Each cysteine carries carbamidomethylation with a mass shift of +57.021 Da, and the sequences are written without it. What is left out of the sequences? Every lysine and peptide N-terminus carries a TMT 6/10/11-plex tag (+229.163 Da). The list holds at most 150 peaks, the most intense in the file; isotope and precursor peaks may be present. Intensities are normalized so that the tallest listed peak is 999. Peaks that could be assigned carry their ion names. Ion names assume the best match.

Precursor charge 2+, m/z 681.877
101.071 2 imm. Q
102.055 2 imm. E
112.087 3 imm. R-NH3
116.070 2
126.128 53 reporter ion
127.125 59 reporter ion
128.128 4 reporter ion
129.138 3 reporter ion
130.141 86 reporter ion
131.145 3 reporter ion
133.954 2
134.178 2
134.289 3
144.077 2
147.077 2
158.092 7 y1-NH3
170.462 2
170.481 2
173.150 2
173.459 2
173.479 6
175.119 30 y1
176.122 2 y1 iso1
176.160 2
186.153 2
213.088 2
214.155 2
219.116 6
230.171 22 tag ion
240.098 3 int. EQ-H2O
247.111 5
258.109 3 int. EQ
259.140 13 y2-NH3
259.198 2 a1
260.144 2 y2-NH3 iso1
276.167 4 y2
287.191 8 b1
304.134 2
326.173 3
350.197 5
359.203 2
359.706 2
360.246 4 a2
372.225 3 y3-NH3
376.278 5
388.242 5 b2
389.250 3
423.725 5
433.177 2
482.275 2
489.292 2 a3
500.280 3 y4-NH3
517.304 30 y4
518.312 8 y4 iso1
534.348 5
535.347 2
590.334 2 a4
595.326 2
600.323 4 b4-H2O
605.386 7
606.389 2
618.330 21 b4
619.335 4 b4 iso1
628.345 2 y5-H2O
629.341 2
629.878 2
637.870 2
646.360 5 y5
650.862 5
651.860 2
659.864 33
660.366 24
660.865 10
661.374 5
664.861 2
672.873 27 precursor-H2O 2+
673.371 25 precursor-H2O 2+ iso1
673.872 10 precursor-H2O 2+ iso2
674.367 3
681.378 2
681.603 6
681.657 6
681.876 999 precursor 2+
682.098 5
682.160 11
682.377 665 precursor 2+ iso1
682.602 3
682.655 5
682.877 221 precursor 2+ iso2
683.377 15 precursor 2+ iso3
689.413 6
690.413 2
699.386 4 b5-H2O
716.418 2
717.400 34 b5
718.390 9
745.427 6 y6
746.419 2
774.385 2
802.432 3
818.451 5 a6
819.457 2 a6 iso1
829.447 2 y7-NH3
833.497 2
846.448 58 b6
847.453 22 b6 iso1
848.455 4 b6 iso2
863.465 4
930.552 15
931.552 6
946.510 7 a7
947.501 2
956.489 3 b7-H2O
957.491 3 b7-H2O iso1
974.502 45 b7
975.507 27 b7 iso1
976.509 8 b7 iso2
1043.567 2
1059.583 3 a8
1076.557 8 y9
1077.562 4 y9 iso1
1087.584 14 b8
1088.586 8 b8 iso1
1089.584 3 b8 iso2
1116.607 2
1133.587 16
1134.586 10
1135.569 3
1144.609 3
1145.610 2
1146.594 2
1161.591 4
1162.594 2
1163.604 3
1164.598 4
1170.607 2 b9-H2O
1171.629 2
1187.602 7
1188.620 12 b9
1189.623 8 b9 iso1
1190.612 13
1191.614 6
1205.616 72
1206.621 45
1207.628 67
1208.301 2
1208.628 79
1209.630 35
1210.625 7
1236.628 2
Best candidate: GTETVEQITR
Reliability: 99%
Alternative assignments: none close
Modifications: only the fixed ones
Share of listed intensity explained: 80%
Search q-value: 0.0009
Protein: Guanylate kinase 1 (CHLRE_09g394102v5, A0A2K3DEF1)
Location: 178-187
Order not fixed by the main ion series: E3-T4

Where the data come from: The sample analysed here came from Chlamydomonas reinhardtii. Sample details: material: extracellular vesicles from culture medium. Digest: trypsin. Acquisition: HCD on Orbitrap Fusion.